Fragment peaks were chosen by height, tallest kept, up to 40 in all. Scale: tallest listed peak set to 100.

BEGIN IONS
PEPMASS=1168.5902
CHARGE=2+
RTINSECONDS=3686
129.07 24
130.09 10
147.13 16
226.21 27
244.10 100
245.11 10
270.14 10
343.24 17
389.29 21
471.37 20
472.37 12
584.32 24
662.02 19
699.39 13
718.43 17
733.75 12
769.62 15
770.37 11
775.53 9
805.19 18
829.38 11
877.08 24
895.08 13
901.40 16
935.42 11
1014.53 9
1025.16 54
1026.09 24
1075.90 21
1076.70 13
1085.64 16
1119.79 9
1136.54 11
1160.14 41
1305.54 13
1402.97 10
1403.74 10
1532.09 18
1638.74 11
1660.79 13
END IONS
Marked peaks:
147.13: y1+
244.10: y2+
343.24: y3+
471.37: y4+
584.32: y5+
699.39: y6+
901.40: y8+
1014.53: y9+
1085.64: y10+
1660.79: y15+
895.08: y16++
1025.16: y18++
1136.54: b10+
662.02: b12++
718.43: b13++
877.08: b16++
129.07: y1-H2O+
226.21: y2-H2O+
270.14: b3-H2O+
1305.54: b12-NH3+
Best candidate: VSTPYKEETTDAICVDIQVPK
ID confidence: very strong, 99%
Formula: C102H166N24O36S
Cleavages seen: 13 of 20
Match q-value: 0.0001
Neutral mass: 2335.166 Da
Order taken from the database: V1-T3, P4-Y5, E7-T10, C14-V15

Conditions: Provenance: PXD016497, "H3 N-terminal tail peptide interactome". Sampled organism(s): Xenopus laevis. Conditions of this sample: material: egg extract; extract: biotinylated H3.3 N-terminal tail peptide pull-down, streptavidin beads. enzyme=trypsin. Fragmentation: HCD; instrument: Orbitrap Fusion. Fragment masses are of low resolution, good to about 0.5 m/z.